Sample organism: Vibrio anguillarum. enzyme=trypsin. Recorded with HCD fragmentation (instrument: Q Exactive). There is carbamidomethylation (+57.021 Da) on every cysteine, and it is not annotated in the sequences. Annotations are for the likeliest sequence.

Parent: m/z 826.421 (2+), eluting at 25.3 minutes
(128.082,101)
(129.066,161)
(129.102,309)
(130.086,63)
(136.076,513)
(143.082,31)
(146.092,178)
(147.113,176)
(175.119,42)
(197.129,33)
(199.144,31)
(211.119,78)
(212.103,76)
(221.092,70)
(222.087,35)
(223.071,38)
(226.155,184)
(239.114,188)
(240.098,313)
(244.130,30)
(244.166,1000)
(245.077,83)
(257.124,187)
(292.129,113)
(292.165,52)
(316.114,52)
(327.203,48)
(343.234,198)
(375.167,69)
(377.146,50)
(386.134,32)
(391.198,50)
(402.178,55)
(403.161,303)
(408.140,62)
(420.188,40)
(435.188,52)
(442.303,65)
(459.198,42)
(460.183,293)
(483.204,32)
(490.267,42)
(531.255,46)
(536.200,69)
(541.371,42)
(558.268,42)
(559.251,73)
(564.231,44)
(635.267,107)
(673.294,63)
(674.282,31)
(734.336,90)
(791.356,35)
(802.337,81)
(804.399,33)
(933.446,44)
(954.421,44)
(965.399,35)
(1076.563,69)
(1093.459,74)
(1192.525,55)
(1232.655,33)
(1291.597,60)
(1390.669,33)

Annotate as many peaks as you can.
129.102: y1-H2O, 130.086: y1-NH3, 136.076: imm(Y), 147.113: y1, 197.129: int. VP, 199.144: int. VV, 221.092: int. YG, 226.155: y2-H2O, 239.114: b2-H2O, 240.098: b2-NH3, 244.166: y2, 245.077: int. DE, 257.124: b2, 292.129: int. QY, 327.203: int. QVV, 343.234: y3, 391.198: int. YQV, 402.178: b3-H2O, 403.161: b3-NH3, 408.140: int. DEY, 420.188: b3, 435.188: int. YGVD, 442.303: y4, 459.198: b4-H2O, 460.183: b4-NH3, 490.267: int. YQVV, 536.200: int. DEYQ, 541.371: y5, 558.268: b5-H2O, 559.251: b5-NH3, 673.294: b6-H2O, 674.282: b6-NH3, 802.337: b7-H2O, 965.399: b8-H2O, 1076.563: y9, 1093.459: b9-H2O, 1192.525: b10-H2O, 1232.655: y11, 1291.597: b11-H2O, 1390.669: b12-H2O

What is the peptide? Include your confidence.
QQYGVDEYQVVVPK (confidence 99%)

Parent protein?
Sulfate ABC transporter substrate-binding protein (EAY46_10370, A0ABR9Z4V3), residues 224 to 237 (other genes whose proteins hold it: 4).

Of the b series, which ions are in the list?
b2 and b3.

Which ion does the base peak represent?
Peak m/z 244.166 -> y2: the last 2 residues (PK), charge 1+.

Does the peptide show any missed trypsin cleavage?
None.